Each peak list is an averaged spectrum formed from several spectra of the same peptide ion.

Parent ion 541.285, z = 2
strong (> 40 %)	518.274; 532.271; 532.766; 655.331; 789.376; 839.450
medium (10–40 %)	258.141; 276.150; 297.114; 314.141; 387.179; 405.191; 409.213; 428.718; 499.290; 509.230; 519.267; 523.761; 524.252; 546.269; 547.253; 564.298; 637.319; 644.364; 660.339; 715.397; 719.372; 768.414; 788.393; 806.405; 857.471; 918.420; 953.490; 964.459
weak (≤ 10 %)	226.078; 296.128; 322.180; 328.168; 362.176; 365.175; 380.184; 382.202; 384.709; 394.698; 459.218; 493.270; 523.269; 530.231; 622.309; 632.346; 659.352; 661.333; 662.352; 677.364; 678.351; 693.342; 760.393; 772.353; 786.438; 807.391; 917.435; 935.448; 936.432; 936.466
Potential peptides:
1. QNAIHLEEK: 0.99
Modified residues: none
Molecular formula: C46H76N14O16
Monoisotopic mass: 1080.5564 Da
Backbone bonds with an ion: 8 of 8
Order not fixed by the main ion series: none
Labelled peaks:
- b2-NH3, 226.078
- y2-H2O, 258.141
- y2, 276.150
- b3-H2O, 296.128
- b3-NH3, 297.114
- b3, 314.141
- internal AIH, 322.180
- y5++, 328.168
- internal HLE-H2O, 362.176
- internal HLE, 380.184
- y6++, 384.709
- y3-H2O, 387.179
- b7-H2O++, 394.698
- y3, 405.191
- b4-H2O, 409.213
- b8-H2O++, 459.218
- internal IHLE, 493.270
- internal HLEE, 509.230
- y4, 518.274
- prec-H2O++, 532.271
- prec-NH3++, 532.766
- b5-H2O, 546.269
- b5-NH3, 547.253
- y5-H2O, 637.319
- y5, 655.331
- b6-H2O, 659.352
- b6-NH3, 660.339
- b6-NH3 iso1, 661.333
- b6, 677.364
- y6, 768.414
- b7-H2O, 788.393
- b7-NH3, 789.376
- b7, 806.405
- y7, 839.450
- b8-H2O, 917.435
- b8-NH3, 918.420
- b8, 935.448
- y8-NH3, 936.466
- y8, 953.490

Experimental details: This one is from Zea mays. Dissociation method: CID.